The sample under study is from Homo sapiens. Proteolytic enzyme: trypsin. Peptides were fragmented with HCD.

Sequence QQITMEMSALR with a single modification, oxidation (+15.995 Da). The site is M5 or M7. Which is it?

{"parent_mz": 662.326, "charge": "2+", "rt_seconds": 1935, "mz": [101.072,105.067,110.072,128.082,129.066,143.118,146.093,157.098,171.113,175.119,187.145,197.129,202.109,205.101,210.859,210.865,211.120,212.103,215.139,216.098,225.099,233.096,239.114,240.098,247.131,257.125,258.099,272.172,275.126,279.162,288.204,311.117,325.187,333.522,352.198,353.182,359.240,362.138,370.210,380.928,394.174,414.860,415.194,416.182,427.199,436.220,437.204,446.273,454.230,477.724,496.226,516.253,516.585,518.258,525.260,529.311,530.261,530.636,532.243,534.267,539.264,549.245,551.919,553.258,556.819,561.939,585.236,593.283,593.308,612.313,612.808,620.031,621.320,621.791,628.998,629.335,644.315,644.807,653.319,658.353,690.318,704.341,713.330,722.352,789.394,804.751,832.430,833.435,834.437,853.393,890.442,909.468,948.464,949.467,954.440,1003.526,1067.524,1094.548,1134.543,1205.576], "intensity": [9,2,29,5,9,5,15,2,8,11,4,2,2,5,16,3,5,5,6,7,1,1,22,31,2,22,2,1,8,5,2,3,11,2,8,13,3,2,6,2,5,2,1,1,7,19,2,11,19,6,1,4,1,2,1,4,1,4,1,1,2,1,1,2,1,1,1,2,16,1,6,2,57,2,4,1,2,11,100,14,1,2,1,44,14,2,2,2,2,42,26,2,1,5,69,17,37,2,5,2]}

M7, not M5, is consistent with y5 at 593.308 and y6 at 722.352. M7 bears the modification, and the peptide is QQITMEM(+15.99)SALR.

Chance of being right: 99%
Peak annotations: 101.072 a1; 175.119 y1; 187.145 IT-CO internal; 197.129 IT-H2O internal; 205.101 TM-CO internal; 215.139 IT internal; 233.096 TM internal; 239.114 b2-H2O; 240.098 b2-NH3; 257.125 b2; 288.204 y2; 352.198 b3-H2O; 353.182 b3-NH3; 359.240 y3; 362.138 TME internal; 370.210 b3; 427.199 y7²⁺; 446.273 y4; 454.230 b4-NH3; 477.724 y8²⁺; 525.260 y9-H2O²⁺; 529.311 y5-CH4SO; 534.267 y9²⁺; 593.308 y5; 653.319 prec-H2O²⁺; 658.353 y6-CH4SO; 704.341 y6-H2O; 713.330 b6-H2O; 722.352 y6; 789.394 y7-CH4SO; 853.393 y7; 890.442 y8-CH4SO; 954.440 y8; 1003.526 y9-CH4SO; 1067.524 y9